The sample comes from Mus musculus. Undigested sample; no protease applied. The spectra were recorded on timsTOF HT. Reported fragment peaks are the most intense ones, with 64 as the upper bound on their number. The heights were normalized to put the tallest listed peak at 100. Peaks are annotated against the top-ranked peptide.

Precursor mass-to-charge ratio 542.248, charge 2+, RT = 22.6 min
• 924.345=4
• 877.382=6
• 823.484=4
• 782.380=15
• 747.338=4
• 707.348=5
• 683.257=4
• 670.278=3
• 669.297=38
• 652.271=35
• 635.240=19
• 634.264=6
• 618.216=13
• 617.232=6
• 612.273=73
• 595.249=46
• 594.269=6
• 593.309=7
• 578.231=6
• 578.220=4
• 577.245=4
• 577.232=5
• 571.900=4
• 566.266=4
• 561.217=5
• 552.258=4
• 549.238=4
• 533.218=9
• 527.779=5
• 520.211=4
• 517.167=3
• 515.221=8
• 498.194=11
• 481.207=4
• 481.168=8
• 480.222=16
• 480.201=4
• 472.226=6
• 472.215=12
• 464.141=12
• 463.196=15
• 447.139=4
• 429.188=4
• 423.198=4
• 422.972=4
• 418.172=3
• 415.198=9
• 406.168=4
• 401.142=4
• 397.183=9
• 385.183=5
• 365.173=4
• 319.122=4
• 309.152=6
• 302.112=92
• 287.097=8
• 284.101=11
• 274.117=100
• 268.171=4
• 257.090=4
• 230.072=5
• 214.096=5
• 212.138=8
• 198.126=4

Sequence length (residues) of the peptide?
Number of residues: 10.

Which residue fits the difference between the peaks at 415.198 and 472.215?
The spacing comes out at 57.017. That corresponds to glycine (G), residue mass 57.021.

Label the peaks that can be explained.
y4 = 418.17, y5 +P = 515.22, y6 +P = 612.27, y7 +G = 669.30, y8 +I = 782.38, b2 +DW = 302.11, b3 +I = 415.20, b4 +G = 472.22, y3-NH3 = 287.10, y4-NH3 = 401.14, y5-NH3 = 498.19, y6-NH3 = 595.25, y7-NH3 = 652.27, b2-H2O = 284.10, b3-H2O = 397.18, b8-NH3 = 877.38, a2 = 274.12, internal PPNN = 423.20

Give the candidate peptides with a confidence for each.
DWIGPPNNNG - 99%

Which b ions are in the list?
b2, b3 and b4.

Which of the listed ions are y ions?
y4, y5, y6, y7 and y8.